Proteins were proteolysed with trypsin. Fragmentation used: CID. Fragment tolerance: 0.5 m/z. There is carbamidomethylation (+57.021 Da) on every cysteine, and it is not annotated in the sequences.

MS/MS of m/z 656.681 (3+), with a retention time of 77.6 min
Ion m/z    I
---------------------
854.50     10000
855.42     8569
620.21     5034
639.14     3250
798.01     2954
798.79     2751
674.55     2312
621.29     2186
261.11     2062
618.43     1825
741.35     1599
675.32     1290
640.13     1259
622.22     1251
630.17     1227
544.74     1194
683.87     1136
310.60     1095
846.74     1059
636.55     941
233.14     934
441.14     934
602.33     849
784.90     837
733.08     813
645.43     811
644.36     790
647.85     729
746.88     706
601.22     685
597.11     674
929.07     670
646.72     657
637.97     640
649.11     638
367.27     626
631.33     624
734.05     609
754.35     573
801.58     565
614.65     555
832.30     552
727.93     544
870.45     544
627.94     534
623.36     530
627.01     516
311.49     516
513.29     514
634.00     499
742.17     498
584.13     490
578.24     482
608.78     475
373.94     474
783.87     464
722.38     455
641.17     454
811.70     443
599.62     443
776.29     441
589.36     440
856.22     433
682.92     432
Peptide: LFIIDYHDAFLPYVNK
Confidence in the match: confident, 99%
Mods: none
Chemical formula: C97H138N20O24
Share of listed intensity explained: 39%
Backbone bonds with an ion: 6 of 15
Precursor neutral mass: 1967.021 Da
Order not fixed by the main ion series: L1-I3, Y6-A9, P12-K16
Peak assignments:
- 854.50: y14^2 or b14^2
- 620.21: y5
- 798.01: y13^2
- 621.29: y5 M+1
- 261.11: y2 or b2
- 618.43: b10^2
- 741.35: y12^2
- 544.74: b9^2
- 683.87: y11^2
- 310.60: y5^2
- 233.14: a2
- 602.33: b5 or y10^2